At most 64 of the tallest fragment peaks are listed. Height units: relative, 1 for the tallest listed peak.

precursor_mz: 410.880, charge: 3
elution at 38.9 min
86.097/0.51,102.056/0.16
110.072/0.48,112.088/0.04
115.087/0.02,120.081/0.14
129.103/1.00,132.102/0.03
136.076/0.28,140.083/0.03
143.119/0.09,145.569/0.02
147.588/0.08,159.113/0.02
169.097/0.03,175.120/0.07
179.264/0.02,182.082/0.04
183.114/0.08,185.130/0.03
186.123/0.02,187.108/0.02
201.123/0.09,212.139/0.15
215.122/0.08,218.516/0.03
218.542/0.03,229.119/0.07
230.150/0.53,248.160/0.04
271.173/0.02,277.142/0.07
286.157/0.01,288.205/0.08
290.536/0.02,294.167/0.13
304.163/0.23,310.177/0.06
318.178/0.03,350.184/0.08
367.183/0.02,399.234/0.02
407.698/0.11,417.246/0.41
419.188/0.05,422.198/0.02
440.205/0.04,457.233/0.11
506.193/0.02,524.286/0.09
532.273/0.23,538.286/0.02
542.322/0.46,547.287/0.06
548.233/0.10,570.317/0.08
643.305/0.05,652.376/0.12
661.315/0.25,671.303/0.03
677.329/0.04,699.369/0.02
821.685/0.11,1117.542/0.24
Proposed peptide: HRYIEDERL, secure
Mods: none | Molecular formula: C53H83N17O17 | Calculated monoisotopic mass: 1229.6153 Da | Matched intensity: 50% | Protein match: Protein MON2 homolog (MON2, Q7Z3U7) | Position in protein: 1620-1628 | Taxon: Homo sapiens | Precursor neutral mass: 1229.618 Da | Stretches of unproven order: none
Ions assigned:
ion	m/z
immonium L/I	86.097
immonium H	110.072
a4	542.322
y3	417.246
immonium Y	136.076
y5	661.315
y4	532.273
immonium E	102.056
b2	294.167
b6 2+	407.698
b3	457.233
b4	570.317
b5 2+	350.184
y2	288.205
b2 2+	147.588
b2-NH3	277.142
b3 2+	229.119
y8 2+	547.287
y5-H2O	643.305
immonium R-NH3	112.088
b3-NH3	440.205
y1	132.102
y2-NH3	271.173
y8-H2O 2+	538.286
y3-H2O	399.234

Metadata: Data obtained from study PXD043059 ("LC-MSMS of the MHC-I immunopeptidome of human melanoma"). Sample: Homo sapiens. Sample conditions: extract: MHC class I immunoprecipitated peptides. Data were acquired on peptides that had not been treated with a protease. Data acquired on orbitrap.